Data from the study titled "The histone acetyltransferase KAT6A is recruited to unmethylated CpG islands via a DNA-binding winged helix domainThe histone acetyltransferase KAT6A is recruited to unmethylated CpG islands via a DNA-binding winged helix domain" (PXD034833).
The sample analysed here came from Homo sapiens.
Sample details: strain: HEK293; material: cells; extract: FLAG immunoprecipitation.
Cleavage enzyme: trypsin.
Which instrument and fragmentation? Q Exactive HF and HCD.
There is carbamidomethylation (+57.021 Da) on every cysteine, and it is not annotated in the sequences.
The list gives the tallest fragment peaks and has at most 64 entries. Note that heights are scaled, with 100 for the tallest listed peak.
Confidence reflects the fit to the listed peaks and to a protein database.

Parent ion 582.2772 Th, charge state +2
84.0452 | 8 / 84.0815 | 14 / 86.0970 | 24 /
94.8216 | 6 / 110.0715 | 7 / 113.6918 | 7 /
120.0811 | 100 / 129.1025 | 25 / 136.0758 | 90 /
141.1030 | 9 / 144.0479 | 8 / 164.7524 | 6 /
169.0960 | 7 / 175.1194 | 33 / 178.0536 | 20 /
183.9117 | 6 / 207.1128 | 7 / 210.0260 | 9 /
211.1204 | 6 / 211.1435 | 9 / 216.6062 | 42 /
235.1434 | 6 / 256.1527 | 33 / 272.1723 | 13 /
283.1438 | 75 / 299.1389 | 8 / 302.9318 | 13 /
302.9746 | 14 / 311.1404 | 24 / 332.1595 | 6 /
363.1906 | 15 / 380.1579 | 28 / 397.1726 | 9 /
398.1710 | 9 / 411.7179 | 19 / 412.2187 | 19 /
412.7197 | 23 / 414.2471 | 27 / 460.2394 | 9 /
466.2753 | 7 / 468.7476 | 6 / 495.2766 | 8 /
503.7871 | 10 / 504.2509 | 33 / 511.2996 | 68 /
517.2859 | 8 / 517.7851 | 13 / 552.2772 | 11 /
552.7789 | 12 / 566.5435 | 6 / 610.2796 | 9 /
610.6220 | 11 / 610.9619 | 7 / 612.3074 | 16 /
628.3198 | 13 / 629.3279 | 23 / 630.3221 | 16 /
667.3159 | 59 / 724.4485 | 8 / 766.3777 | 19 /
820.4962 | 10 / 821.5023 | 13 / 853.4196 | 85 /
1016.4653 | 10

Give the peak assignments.
175.1194 y1
504.2509 y5
667.3159 y6
766.3777 y7
853.4196 y8
1016.4653 y9
311.1404 b2
398.1710 b3
380.1579 b3-H2O
283.1438 a2
84.0452 Q-NH3 immonium
120.0811 F immonium
136.0758 Y immonium

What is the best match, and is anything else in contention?
FYSVYGSGQR
Reliability: firm